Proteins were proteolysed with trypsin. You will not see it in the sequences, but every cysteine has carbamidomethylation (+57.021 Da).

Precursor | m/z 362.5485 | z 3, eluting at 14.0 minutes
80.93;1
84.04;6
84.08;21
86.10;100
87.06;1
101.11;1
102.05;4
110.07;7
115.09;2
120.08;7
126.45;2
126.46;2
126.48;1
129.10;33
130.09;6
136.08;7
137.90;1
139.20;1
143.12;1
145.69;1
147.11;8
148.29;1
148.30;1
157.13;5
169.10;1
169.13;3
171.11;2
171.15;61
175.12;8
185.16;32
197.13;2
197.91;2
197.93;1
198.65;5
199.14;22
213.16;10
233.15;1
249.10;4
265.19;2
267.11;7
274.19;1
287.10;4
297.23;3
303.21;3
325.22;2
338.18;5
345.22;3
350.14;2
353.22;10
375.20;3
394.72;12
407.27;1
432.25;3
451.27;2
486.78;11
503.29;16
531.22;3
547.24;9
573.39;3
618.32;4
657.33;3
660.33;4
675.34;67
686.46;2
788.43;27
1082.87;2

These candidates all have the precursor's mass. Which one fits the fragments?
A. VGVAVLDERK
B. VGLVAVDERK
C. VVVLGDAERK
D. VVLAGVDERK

C

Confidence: very high
Peak identities:
m/z 84.04: immonium E-H2O
m/z 84.08: immonium K-NH3
m/z 86.10: immonium L/I
m/z 101.11: immonium K
m/z 102.05: immonium E
m/z 129.10: y(1)-H2O
m/z 130.09: y(1)-NH3
m/z 143.12: int. LG-CO
m/z 147.11: y(1)
m/z 171.11: int. LG
m/z 171.15: a(2)
m/z 185.16: int. VL-CO
m/z 199.14: b(2)
m/z 213.16: int. VL
m/z 303.21: y(2)
m/z 338.18: y(6)(2+)
m/z 394.72: y(7)(2+)
m/z 432.25: y(3)
m/z 503.29: y(4)
m/z 618.32: y(5)
m/z 657.33: y(6)-H2O
m/z 675.34: y(6)
m/z 788.43: y(7)